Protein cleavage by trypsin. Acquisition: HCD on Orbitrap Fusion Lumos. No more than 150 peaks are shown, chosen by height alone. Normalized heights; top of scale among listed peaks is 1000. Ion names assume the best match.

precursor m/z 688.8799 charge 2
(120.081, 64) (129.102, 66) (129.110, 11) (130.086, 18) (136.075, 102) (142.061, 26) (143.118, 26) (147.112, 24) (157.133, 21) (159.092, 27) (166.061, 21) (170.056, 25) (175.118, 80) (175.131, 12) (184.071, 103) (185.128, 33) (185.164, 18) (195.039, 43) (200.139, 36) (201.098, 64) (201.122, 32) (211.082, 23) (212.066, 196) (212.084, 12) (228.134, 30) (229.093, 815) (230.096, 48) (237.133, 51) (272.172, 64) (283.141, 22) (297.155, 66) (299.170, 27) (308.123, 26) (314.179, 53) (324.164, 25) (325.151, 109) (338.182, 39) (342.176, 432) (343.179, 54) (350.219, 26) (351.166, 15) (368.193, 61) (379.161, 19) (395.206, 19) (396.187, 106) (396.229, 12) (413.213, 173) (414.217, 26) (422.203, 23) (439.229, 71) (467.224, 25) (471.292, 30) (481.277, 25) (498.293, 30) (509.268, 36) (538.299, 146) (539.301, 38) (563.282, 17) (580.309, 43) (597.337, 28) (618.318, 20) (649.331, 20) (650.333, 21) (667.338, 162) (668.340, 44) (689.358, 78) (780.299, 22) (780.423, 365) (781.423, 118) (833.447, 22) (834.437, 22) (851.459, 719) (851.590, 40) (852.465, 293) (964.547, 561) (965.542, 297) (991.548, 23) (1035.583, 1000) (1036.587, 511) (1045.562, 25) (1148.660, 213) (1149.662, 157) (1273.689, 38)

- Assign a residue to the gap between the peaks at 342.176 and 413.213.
  Spacing 71.037 -> alanine (A), residue mass 71.037.

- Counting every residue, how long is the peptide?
  12 residues.

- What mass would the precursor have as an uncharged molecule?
  The calculation (m/z − 1.00728) × 2 returns 1375.745 Da.

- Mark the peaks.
  y1 +R 175.118, y2 +Y 338.182, y3 +T 439.229, y4 +V 538.299, y5 +E 667.338, y6 +L 780.423, y7 +A 851.459, y8 +L 964.547, y9 +A 1035.583, y10 +I 1148.660, b2 +NN 229.093, b3 +I 342.176, b4 +A 413.213, b6 +LA 597.337, y3-NH3 422.203, y5-H2O 649.331, y7-H2O 833.447, y7-NH3 834.437, b2-H2O 211.082, b2-NH3 212.066, b3-H2O 324.164, b3-NH3 325.151, b4-H2O 395.206, b4-NH3 396.187, b5-NH3 509.268, b6-NH3 580.309, a2 201.098, a3 314.179, int IA-CO 157.133, int IA 185.128, int NI-CO 200.139, int VT 201.122, int NI 228.134, int NIA 299.170, imm(Y) 136.075, b2 iso1 230.096, b3 iso1 343.179, b4 iso1 414.217, y4 iso1 539.301, y5 iso1 668.340, y6 iso1 781.423, y7 iso1 852.465, y9 iso1 1036.587, y10 iso1 1149.662

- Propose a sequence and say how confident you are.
  NNIALALEVTYR
Estimated probability: 0.99

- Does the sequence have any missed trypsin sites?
  None were missed.

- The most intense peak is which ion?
  Peak m/z 1035.583 -> y9: the last 9 residues (ALALEVTYR), charge 1+.

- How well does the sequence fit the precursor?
  Theoretical m/z 688.8803; mass error -0.5 ppm.